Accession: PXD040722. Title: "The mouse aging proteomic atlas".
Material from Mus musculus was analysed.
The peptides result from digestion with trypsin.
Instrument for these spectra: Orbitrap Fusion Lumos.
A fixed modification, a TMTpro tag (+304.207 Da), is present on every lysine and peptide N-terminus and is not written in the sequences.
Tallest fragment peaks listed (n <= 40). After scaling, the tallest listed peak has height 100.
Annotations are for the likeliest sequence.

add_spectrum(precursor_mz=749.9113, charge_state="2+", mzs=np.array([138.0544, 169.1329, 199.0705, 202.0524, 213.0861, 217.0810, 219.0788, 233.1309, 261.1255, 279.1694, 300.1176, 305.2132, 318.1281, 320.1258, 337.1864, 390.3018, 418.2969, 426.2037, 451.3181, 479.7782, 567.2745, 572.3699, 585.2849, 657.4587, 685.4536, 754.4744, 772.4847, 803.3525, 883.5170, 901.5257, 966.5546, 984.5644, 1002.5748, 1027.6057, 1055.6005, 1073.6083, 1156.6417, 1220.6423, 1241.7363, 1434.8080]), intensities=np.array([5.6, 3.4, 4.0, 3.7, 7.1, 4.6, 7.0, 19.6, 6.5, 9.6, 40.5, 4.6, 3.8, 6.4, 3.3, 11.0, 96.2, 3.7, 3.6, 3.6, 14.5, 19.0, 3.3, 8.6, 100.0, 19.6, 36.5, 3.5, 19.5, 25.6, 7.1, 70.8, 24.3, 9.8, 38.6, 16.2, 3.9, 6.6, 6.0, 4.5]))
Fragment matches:
ion	m/z
y2	279.17
y3	426.20
b1	418.30
b3	572.37
b4	685.45
b5	772.48
b6	901.53
b7	1002.57
b8	1073.61
b9	1220.64
b5-H2O	754.47
b6-H2O	883.52
b7-H2O	984.56
b8-H2O	1055.60
b9-CH4SO	1156.64
a1	390.30
a4	657.46
int. SE-H2O	199.07
int. SE	217.08
int. AM(+15.99)	219.08
int. M(+15.99)I-CO	233.13
int. M(+15.99)I	261.13
int. SET-H2O	300.12
int. SET	318.13
int. TAM(+15.99)	320.13
int. PGISET	585.28
tag ion	305.21
Top candidate: LPGISETAM(+15.99)IF (99%)
Backbone bonds with an ion: 8 of 10; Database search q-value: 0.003; Protein: Succinate dehydrogenase [ubiquinone] flavoprotein subunit, mitochondrial (Sdha, Q8K2B3); Neutral mass: 1497.808 Da; Specificity: one end was not made by the enzyme; Residues the ladder does not order: P2-G3, I10-F11